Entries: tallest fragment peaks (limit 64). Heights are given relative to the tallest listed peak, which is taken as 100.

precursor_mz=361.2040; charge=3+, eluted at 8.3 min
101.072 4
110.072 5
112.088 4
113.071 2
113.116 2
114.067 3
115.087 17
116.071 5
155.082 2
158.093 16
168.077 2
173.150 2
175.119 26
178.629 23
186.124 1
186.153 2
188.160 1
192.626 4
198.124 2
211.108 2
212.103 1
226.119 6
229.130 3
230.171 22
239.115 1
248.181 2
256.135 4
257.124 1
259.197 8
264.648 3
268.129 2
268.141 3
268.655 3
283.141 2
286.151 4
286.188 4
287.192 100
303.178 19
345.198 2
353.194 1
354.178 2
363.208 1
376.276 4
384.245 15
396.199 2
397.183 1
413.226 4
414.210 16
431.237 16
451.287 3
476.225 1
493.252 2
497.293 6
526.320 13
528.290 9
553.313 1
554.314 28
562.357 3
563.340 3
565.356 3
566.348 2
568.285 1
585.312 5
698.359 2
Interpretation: (tmt)-GPP(ox)GPQGAR 90%
Mods: a TMT 6/10/11-plex tag on the N-terminus and oxidation on P3
Assigned peaks:
101.072	imm Q
112.088	imm R-NH3
155.082	internal GP
158.093	y1-NH3
175.119	y1
198.124	internal PQ-CO
211.108	internal PP(ox)
226.119	internal PQ
229.130	y2-NH3
230.171	tag ion
256.135	y5-NH3++
257.124	internal QGA
259.197	a1
264.648	y5++
268.129	internal PP(ox)G
283.141	internal GPQ
286.151	y3-NH3
287.192	b1
303.178	y3
354.178	internal PQGA
384.245	b2
413.226	y4-H2O
414.210	y4-NH3
431.237	y4
497.293	b3
526.320	a4
528.290	y5
554.314	b4
568.285	y6-NH3
585.312	y6
698.359	y7

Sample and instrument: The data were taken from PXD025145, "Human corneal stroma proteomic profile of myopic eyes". Derived from Homo sapiens. Sample conditions: run type: fraction series; material: corneal stroma tissue (surgical lenticule); clinical group: myopia; tmt channels: low myopia (3 pools) and high myopia (3 pools); fraction: fraction 5. The digest was prepared with trypsin. Spectra were recorded on Q Exactive using HCD fragmentation.